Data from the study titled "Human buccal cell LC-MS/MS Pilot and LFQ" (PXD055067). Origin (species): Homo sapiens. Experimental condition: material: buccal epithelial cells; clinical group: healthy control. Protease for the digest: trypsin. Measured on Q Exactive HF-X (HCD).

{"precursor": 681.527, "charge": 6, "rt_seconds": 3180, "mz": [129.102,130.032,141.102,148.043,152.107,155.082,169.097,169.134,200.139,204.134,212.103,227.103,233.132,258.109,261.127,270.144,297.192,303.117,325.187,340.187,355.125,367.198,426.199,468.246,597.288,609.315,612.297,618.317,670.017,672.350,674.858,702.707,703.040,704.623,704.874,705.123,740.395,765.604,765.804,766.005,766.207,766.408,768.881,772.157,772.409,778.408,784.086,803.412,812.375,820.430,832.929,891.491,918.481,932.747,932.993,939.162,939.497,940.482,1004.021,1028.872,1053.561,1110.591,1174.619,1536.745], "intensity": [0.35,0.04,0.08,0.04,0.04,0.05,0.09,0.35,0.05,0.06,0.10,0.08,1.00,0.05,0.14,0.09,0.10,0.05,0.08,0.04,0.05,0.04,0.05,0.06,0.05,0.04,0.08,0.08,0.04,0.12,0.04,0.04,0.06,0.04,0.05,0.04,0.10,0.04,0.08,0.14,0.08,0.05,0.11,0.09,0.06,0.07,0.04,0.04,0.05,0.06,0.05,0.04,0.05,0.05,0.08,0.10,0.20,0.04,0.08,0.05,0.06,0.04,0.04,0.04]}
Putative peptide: M(ox)IPGGLSEAKPATPEIQEIVDKVKPQLEEKTNETYGK (90%)
Formula: C179H295N45O61S
Calculated monoisotopic mass: 4083.1086 Da
Matched intensity: 63%
Bonds covered: 15 of 36
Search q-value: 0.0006
Protein: Cystatin-A (CSTA, P01040)
Location: 1-37
Protein's organism: Homo sapiens
What each peak is:
  204.134 y2
  367.198 y3
  468.246 y4
  597.288 y5
  812.375 y7
  940.482 y8
  1536.745 y13
  768.881 y13++
  832.929 y14++
  1004.021 y17++
  1053.561 y18++
  702.707 y18+++
  740.395 y19+++
  1174.619 y20++
  939.162 y24+++
  1028.872 y27+++
  261.127 b2
  129.102 y1-H2O
  674.858 b14-H2O++
  233.132 a2
  141.102 PA-CO internal
  155.082 PG internal
  169.097 PA internal
  200.139 AK internal
  212.103 PGG internal
  227.103 PE internal
  258.109 QE internal
  270.144 PAT internal
  297.192 AKP internal
  325.187 IPGG internal
  340.187 PEI internal
  703.040 y18+++ isotope
  939.497 y24+++ isotope